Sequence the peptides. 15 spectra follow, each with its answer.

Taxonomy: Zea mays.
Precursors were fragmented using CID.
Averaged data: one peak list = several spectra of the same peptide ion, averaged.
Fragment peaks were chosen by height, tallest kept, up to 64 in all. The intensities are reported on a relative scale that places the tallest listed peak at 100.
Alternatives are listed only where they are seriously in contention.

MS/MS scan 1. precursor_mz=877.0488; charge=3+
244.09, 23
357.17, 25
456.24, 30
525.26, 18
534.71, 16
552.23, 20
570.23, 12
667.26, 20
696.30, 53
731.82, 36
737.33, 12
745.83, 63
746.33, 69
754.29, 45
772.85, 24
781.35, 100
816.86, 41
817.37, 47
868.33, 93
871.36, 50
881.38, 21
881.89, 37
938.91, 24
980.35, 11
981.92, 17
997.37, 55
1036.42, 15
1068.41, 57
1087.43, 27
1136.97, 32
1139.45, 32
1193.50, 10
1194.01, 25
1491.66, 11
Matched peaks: 552.23 [y5], 667.26 [y6 +D], 754.29 [y7 +S], 868.33 [y8 +N], 997.37 [y9 +E], 1068.41 [y10 +A], 534.71 [y10^2+], 1139.45 [y11 +A], 570.23 [y11^2+], 1087.43 [y20^2+], 1136.97 [y21^2+ +V], 1193.50 [y22^2+ +I], 244.09 [b2 +DQ], 357.17 [b3 +I], 456.24 [b4 +V], 696.30 [b12^2+], 745.83 [b13^2+ +V], 781.35 [b14^2+ +A], 816.86 [b15^2+ +A], 881.38 [b16^2+ +E], 981.92 [b18^2+ +NS], 980.35 [y9-NH3], 525.26 [b5-H2O], 737.33 [b13-NH3^2+], 772.85 [b14-NH3^2+], 871.36 [precursor-NH3^3+], 746.33 [b13^2+ isotope], 817.37 [b15^2+ isotope], 881.89 [b16^2+ isotope], 1194.01 [y22^2+ isotope]
Leading candidate: DQIVSGDREFEDVAAENSDC(+57.02)SSAK
Conf.: highly likely, 90%

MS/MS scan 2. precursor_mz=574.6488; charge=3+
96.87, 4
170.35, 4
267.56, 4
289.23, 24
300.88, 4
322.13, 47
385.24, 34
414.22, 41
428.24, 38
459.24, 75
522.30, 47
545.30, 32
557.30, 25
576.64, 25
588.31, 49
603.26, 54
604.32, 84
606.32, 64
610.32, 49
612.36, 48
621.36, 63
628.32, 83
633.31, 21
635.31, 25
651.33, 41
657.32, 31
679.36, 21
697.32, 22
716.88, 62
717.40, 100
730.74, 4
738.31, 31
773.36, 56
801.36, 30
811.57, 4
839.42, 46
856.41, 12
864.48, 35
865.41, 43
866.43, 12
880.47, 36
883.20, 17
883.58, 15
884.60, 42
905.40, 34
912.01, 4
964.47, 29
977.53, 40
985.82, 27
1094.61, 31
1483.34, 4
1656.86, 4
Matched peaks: 604.32 [y5], 717.40 [y6 +I], 880.47 [y7 +Y], 1094.61 [y9 +IT], 385.24 [b4], 557.30 [b6 +GD], 628.32 [b7 +A], 964.47 [y8-NH3], 716.88 [y13-H2O^2+], 610.32 [b7-H2O]
Leading candidate: ASLLGDAITYITDLQK
Conf.: highly likely, 90%

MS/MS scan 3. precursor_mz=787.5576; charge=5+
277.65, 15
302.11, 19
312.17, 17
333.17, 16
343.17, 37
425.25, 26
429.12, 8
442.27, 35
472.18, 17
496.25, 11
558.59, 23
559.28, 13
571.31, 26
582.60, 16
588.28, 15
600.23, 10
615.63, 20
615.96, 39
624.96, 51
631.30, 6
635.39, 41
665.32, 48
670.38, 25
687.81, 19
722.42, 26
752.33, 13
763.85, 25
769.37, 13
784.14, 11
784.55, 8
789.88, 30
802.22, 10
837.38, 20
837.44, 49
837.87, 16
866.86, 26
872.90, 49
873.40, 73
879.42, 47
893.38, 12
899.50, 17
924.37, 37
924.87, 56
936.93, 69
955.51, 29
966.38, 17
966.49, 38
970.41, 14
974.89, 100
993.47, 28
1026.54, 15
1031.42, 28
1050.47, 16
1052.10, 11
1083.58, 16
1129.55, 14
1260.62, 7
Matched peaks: 312.17 [y2 +HR], 425.25 [y3 +L], 635.39 [y5 +PL], 722.42 [y6 +S], 837.44 [y7 +D], 966.49 [y8 +E], 1129.55 [y9 +Y], 866.86 [y14^2+], 924.37 [y15^2+ +D], 974.89 [y16^2+ +T], 1031.42 [y17^2+ +I], 343.17 [b3 +ARD], 665.32 [b6 +PPQ], 333.17 [b6^2+], 879.42 [b8 +VD], 763.85 [b13^2+], 837.38 [b14^2+ +F], 558.59 [b14^3+], 872.90 [b15^2+ +A], 936.93 [b16^2+ +Q], 624.96 [b16^3+], 993.47 [b17^2+ +I], 966.38 [y16-NH3^2+], 784.14 [precursor-NH3^5+], 837.87 [b14^2+ isotope], 873.40 [b15^2+ isotope], 924.87 [y15^2+ isotope]
Leading candidate: ARDPPQVDFPHHEFAQITDDDEDEYEDSPLLHR
Conf.: almost certain, 99%

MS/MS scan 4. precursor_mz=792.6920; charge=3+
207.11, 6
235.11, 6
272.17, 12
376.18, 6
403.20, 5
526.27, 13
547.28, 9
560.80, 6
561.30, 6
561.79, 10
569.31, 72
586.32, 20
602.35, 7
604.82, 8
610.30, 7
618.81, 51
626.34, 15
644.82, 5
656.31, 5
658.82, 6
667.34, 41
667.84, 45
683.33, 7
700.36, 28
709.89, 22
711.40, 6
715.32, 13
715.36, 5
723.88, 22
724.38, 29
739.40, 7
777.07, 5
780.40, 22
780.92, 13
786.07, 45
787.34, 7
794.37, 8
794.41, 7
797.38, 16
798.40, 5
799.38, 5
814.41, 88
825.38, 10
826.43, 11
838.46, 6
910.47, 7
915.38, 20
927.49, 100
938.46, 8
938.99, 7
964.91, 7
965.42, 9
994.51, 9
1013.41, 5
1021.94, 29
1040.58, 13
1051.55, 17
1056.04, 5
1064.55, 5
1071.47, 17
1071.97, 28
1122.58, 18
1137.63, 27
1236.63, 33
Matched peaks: 656.31 [y5], 826.43 [y7 +GI], 915.38 [y14^2+], 964.91 [y15^2+ +V], 1021.94 [y16^2+ +N], 1071.47 [y17^2+ +V], 235.11 [b2 +AY], 547.28 [b5 +VNV], 1013.41 [y16-NH3^2+], 207.11 [a2], 965.42 [y15^2+ isotope], 1071.97 [y17^2+ isotope]
Leading candidate: AYVNVNDYC(+57.02)WHQGISHWLN
Conf.: highly likely, 90%

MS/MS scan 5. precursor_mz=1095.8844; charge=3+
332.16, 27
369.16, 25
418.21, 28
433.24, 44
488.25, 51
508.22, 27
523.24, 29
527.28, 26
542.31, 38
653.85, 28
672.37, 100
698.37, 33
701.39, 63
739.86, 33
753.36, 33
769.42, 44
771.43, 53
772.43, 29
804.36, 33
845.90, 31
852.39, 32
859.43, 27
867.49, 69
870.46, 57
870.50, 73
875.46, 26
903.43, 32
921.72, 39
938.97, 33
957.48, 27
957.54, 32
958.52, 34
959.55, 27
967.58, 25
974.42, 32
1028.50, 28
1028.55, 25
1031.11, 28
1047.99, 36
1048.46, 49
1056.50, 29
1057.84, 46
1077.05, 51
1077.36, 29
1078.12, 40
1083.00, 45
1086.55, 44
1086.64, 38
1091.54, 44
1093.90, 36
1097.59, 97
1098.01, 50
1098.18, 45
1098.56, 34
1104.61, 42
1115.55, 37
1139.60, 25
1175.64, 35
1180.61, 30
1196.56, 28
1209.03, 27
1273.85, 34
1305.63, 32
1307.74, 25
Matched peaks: 488.25 [y4], 672.37 [y6 +AI], 771.43 [y7 +V], 870.50 [y8 +V], 957.54 [y9 +S], 1104.61 [y10 +F], 1175.64 [y11 +A], 769.42 [b8], 870.46 [b9 +T], 957.48 [b10 +S], 369.16 [b4-NH3], 1180.61 [b12-H2O], 433.24 [FSVV internal], 772.43 [y7 isotope]
Leading candidate: AISNAALQTSQIDYYEVNEAFSVVAIANQR
Conf.: highly likely, 90%

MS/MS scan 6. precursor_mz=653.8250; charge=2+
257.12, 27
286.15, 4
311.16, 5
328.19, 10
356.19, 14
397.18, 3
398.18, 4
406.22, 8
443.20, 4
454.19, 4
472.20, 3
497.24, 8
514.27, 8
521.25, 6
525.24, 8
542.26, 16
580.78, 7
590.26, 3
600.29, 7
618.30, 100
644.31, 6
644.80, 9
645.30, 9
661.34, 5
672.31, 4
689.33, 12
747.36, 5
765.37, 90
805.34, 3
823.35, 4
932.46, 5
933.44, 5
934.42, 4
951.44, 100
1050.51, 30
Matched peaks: 406.22 [y4], 521.25 [y5 +D], 618.30 [y6 +P], 765.37 [y7 +F], 951.44 [y8 +W], 1050.51 [y9 +V], 257.12 [b3 +AGQ], 356.19 [b4 +V], 542.26 [b5 +W], 689.33 [b6 +F], 600.29 [y6-H2O], 747.36 [y7-H2O], 933.44 [y8-H2O], 934.42 [y8-NH3], 580.78 [y10-H2O^2+], 525.24 [b5-NH3], 672.31 [b6-NH3], 328.19 [a4], 514.27 [a5], 661.34 [a6], 645.30 [precursor-NH3^2+], 286.15 [VW internal], 472.20 [PDSAT internal]
Leading candidate: AGQVWFPDSATK
Conf.: almost certain, 99%

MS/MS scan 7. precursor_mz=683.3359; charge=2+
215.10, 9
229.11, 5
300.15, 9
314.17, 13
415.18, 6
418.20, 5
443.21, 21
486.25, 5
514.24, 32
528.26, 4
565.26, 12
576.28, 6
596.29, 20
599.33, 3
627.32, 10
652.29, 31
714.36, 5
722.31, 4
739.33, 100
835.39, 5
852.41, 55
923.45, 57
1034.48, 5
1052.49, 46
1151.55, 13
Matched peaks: 418.20 [y3 +NER], 565.26 [y4 +F], 652.29 [y5 +S], 739.33 [y6 +S], 852.41 [y7 +I], 923.45 [y8 +A], 1052.49 [y9 +E], 1151.55 [y10 +V], 576.28 [y10^2+], 215.10 [b2 +DV], 314.17 [b3 +V], 443.21 [b4 +E], 514.24 [b5 +A], 627.32 [b6 +I], 714.36 [b7 +S], 722.31 [y6-NH3], 1034.48 [y9-H2O], 486.25 [a5], 599.33 [a6], 229.11 [VE internal], 300.15 [VEA internal]
Leading candidate: DVVEAISSFNER
Conf.: almost certain, 99%

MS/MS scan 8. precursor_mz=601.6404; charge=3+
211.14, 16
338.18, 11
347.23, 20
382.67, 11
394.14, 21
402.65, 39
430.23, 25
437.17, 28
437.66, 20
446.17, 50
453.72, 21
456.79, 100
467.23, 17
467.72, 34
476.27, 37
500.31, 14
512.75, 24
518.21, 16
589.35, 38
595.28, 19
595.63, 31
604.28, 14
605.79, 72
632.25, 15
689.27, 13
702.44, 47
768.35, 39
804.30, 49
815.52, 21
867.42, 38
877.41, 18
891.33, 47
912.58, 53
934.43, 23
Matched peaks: 347.23 [y3 +SIK], 476.27 [y4 +E], 589.35 [y5 +L], 702.44 [y6 +L], 815.52 [y7 +L], 912.58 [y8 +P], 456.79 [y8^2+], 500.31 [y9^2+ +S], 518.21 [b5], 632.25 [b6 +N], 689.27 [b7 +G], 804.30 [b8 +D], 402.65 [b8^2+], 891.33 [b9 +S], 446.17 [b9^2+], 394.14 [b8-NH3^2+], 437.17 [b9-H2O^2+], 437.66 [b9-NH3^2+], 595.63 [precursor-H2O^3+], 211.14 [PL internal]
Leading candidate: C(+57.02)RGSGNGDSPLLLESIK
Conf.: almost certain, 99%

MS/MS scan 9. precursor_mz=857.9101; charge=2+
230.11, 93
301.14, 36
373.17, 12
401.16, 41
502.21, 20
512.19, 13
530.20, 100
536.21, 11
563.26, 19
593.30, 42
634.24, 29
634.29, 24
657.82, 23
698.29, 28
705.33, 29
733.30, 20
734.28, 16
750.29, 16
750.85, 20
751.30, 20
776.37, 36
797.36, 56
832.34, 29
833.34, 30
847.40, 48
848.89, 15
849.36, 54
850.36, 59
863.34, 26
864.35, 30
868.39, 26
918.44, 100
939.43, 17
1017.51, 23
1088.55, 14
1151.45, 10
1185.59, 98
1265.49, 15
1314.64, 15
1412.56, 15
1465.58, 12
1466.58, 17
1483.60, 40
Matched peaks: 563.26 [y5], 634.29 [y6 +A], 705.33 [y7 +A], 776.37 [y8 +A], 847.40 [y9 +A], 918.44 [y10 +A], 1017.51 [y11 +V], 1088.55 [y12 +A], 1185.59 [y13 +P], 593.30 [y13^2+], 1314.64 [y14 +E], 657.82 [y14^2+], 750.85 [y16^2+ +GE], 401.16 [b4], 530.20 [b5 +E], 698.29 [b7 +PA], 797.36 [b8 +V], 868.39 [b9 +A], 939.43 [b10 +A], 512.19 [b5-H2O], 373.17 [a4], 502.21 [a5], 848.89 [precursor-H2O^2+]
Leading candidate: DVGEEPAVAAAAATEGEK
Conf.: almost certain, 99%

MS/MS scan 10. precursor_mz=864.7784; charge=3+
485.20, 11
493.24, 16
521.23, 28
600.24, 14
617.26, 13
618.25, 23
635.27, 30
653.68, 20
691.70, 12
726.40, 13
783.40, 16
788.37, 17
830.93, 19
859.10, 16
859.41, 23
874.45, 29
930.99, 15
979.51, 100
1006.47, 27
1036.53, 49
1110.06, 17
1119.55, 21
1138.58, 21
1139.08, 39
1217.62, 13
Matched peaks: 788.37 [y7], 859.41 [y8 +A], 1006.47 [y9 +F], 1119.55 [y10 +L], 830.93 [y15^2+], 874.45 [y16^2+ +S], 930.99 [y17^2+ +I], 979.51 [y18^2+ +P], 1036.53 [y19^2+ +N], 1110.06 [y20^2+ +F], 1138.58 [y21^2+ +G], 1217.62 [y23^2+ +SA], 521.23 [b6], 635.27 [b7 +N], 617.26 [b7-H2O], 618.25 [b7-NH3], 493.24 [a6], 1139.08 [y21^2+ isotope]
Leading candidate: ASSAGFNPISVSELILFANHFGASR
Conf.: almost certain, 99%

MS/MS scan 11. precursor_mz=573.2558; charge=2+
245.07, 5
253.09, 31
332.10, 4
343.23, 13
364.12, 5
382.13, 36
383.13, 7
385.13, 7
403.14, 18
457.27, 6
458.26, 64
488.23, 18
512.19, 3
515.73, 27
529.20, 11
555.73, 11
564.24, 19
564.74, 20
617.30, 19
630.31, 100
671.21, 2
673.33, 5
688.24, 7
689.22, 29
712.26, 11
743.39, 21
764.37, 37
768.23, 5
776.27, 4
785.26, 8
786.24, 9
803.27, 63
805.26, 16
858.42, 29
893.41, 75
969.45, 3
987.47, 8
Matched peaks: 343.23 [y3 +PVK], 457.27 [y4 +N], 617.30 [y5 +C(+57.02)], 764.37 [y6 +F], 893.41 [y7 +E], 515.73 [y8^2+ +H], 253.09 [b2 +DH], 382.13 [b3 +E], 529.20 [b4 +F], 689.22 [b5 +C(+57.02)], 803.27 [b6 +N], 364.12 [b3-H2O], 671.21 [b5-H2O], 785.26 [b6-H2O], 786.24 [b6-NH3], 564.24 [precursor-H2O^2+], 383.13 [b3 isotope], 564.74 [precursor-H2O^2+ isotope]
Leading candidate: DHEFC(+57.02)NPVK
Conf.: almost certain, 99%

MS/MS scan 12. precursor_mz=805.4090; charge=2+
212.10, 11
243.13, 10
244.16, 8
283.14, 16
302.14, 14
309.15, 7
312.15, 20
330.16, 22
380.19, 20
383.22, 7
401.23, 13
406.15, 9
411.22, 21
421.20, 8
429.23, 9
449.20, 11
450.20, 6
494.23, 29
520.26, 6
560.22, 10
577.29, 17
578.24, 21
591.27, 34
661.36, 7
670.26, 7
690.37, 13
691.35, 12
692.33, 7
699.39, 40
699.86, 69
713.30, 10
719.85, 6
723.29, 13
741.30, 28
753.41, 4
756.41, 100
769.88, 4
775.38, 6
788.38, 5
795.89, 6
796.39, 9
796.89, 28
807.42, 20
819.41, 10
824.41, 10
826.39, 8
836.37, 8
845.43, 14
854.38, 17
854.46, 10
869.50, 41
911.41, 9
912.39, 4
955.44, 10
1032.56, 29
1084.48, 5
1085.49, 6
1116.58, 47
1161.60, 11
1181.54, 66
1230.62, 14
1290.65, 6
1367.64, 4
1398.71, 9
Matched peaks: 244.16 [y2 +PK], 699.39 [y7], 756.41 [y8 +G], 869.50 [y9 +I], 1032.56 [y10 +Y], 1161.60 [y11 +E], 1290.65 [y12 +E], 769.88 [y14^2+ +TF], 578.24 [b5], 741.30 [b6 +Y], 854.38 [b7 +I], 911.41 [b8 +G], 302.14 [b3-H2O], 560.22 [b5-H2O], 723.29 [b6-H2O], 836.37 [b7-H2O], 713.30 [a6], 826.39 [a7], 796.39 [precursor-H2O^2+], 796.89 [precursor-NH3^2+], 212.10 [GPG internal], 406.15 [FEE internal], 912.39 [b8 isotope]
Leading candidate: ATFEEYIGPGSTLPK
Conf.: almost certain, 99%

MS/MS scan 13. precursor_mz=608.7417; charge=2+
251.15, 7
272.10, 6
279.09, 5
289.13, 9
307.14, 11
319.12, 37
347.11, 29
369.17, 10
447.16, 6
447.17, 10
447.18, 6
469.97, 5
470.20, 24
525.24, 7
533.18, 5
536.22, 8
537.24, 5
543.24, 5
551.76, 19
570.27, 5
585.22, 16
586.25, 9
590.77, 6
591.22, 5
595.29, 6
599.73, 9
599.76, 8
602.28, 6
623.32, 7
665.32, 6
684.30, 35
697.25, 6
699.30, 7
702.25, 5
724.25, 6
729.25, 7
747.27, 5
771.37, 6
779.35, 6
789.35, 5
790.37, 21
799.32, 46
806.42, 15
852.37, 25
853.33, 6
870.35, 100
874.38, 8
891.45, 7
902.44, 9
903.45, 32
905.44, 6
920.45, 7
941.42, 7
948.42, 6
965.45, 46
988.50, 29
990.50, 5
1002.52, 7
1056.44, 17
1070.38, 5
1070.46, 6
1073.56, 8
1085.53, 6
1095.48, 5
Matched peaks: 307.14 [y2 +C(+57.02)K], 470.20 [y3 +Y], 585.22 [y4 +D], 684.30 [y5 +V], 799.32 [y6 +D], 870.35 [y7 +A], 1056.44 [y8 +W], 347.11 [b2 +C(+57.02)W], 533.18 [b4 +AD], 747.27 [b6 +VD], 1070.38 [b8 +YC(+57.02)], 289.13 [y2-H2O], 852.37 [y7-H2O], 853.33 [y7-NH3], 729.25 [b6-H2O], 319.12 [a2], 599.73 [precursor-H2O^2+], 279.09 [DY internal]
Leading candidate: C(+57.02)WADVDYC(+57.02)K
Conf.: almost certain, 99%

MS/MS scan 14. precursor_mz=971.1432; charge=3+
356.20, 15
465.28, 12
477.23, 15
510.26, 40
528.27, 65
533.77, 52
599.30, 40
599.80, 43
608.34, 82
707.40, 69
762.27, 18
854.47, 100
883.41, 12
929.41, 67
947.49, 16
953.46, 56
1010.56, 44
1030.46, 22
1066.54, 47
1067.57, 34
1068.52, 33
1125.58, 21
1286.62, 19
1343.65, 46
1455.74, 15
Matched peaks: 608.34 [y6], 707.40 [y7 +V], 854.47 [y8 +F], 1010.56 [y10 +GV], 1125.58 [y11 +D], 356.20 [b5], 528.27 [b7 +AT], 953.46 [b12], 1066.54 [b13 +L], 510.26 [b7-H2O]
Leading candidate: AAGGVATPADAALMMQLGC(+57.02)DGVFVGSGIFK
Conf.: highly likely, 90%

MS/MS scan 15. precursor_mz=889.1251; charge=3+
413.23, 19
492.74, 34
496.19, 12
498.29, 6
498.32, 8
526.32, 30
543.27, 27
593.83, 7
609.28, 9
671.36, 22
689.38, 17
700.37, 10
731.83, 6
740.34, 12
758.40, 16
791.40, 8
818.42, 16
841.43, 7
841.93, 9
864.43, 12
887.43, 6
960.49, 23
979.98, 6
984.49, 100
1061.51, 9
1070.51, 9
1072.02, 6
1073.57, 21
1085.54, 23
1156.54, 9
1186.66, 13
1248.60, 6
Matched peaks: 671.36 [y7], 758.40 [y8 +S], 887.43 [y9 +E], 984.49 [y10 +P], 492.74 [y10^2+], 1085.54 [y11 +T], 543.27 [y11^2+], 1248.60 [y12 +Y], 740.34 [y15^2+ +SSG], 1070.51 [y21^2+], 413.23 [b4], 526.32 [b5 +L], 689.38 [b6 +Y], 818.42 [b7 +E], 960.49 [b9 +AA], 1073.57 [b10 +L], 1186.66 [b11 +I], 731.83 [y15-NH3^2+], 979.98 [y20-H2O^2+], 1061.51 [y21-H2O^2+], 498.32 [a5]
Leading candidate: AVELLYEAALISSGYTPESPAELGGK
Conf.: almost certain, 99%